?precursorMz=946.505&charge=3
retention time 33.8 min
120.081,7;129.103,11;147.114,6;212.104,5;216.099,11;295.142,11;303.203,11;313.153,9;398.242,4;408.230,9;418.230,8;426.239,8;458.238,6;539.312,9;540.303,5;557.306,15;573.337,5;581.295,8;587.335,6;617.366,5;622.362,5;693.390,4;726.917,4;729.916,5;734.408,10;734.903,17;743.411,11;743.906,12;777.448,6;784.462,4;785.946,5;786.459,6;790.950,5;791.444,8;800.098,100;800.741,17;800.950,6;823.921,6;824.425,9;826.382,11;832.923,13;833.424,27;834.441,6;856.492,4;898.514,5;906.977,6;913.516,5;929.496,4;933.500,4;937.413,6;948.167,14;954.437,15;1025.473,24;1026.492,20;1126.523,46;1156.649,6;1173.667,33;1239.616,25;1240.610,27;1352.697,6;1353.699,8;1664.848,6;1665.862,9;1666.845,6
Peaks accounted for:
147.114 → y1
303.203 → y3
418.230 → y4
581.295 → y5
826.382 → y7
954.437 → y8
1025.473 → y9
1126.523 → y10
1239.616 → y11
1352.697 → y12
1664.848 → y16
832.923 → y16 2+
216.099 → b2
458.238 → b4
557.306 → b5
784.462 → b7
913.516 → b8
1173.667 → b10
587.335 → b10 2+
743.411 → b14 2+
856.492 → b16 2+
129.103 → y1-H2O
937.413 → y8-NH3
823.921 → y16-H2O 2+
1156.649 → b10-NH3
734.408 → b14-H2O 2+
734.903 → b14-NH3 2+
790.950 → b15-H2O 2+
791.444 → b15-NH3 2+
898.514 → b17-NH3 2+
212.104 → internal PGG
313.153 → internal PGGT
426.239 → internal PGGTL
120.081 → immonium F
824.425 → y16-H2O 2+ isotope
1240.610 → y11 isotope
1353.699 → y12 isotope
1665.862 → y16 isotope
First choice: TNNKVKVELFPGGTLLTAQNMYDGVK
Conf.: confident, 99%
Alternatives: none
Calculated mass: 2836.4793 Da
Bond coverage: 16 of 25
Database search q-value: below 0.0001
Neutral mass: 2836.493 Da

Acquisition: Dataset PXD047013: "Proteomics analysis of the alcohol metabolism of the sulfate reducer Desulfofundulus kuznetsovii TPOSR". Taxonomy: Desulfofundulus sp. TPOSR. Recorded for this sample: strain: TPOSR (DSM 110707); genome: GCF_011393055.1; material: cells; treatment: lactate (20 mM) as electron donor; time: mid-exponential phase. Protease: trypsin. Data were collected with HCD fragmentation on Orbitrap Exploris 480.